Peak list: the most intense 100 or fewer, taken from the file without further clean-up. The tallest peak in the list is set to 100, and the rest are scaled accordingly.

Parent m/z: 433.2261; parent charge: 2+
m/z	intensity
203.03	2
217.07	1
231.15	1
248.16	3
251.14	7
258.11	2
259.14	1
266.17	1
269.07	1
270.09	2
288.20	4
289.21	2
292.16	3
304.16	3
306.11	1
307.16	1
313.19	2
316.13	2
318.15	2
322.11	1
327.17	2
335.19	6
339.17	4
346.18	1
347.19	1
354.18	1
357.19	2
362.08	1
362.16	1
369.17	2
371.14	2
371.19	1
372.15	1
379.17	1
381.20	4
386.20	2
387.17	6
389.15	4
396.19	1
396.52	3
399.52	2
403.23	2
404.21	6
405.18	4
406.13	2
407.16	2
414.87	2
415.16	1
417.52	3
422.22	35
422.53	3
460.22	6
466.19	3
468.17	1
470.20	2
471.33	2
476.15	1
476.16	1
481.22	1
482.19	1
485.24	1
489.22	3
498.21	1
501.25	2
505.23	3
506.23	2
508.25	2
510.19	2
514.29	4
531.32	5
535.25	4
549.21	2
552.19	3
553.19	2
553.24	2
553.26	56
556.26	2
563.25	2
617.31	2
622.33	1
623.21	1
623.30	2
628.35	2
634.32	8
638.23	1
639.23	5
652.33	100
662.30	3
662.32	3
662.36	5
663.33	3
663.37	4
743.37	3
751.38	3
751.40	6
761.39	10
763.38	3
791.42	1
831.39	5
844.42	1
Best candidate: NVVMSSTK
Confidence in the match: almost certain
Theoretical neutral mass: 864.4375 Da; Explained intensity: 53%; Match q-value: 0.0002; Observed mass: 864.438 Da
Ion assignments: {"248.16": "y2+", "335.19": "y3+", "422.22": "y4+", "553.26": "y5+", "652.33": "y6+", "751.40": "y7+", "313.19": "b3+", "404.21": "y4-H2O+", "535.25": "y5-H2O+", "634.32": "y6-H2O+", "318.15": "VMS internal", "405.18": "VMSS internal"}
Likely co-fragmented peptide: NHEEEMKDLR (3+, m/z 434.20): y2+ 288.20, y3+ 403.23, b4+ 510.19, y4+ 531.32, y5+ 662.36

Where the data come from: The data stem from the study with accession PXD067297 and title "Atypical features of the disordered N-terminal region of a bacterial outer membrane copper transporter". Species sampled: Caulobacter vibrioides NA1000. The sample: strain: NA1000; medium: PYE. Enzymatic digestion was performed using trypsin. Spectra were acquired on timsTOF Pro.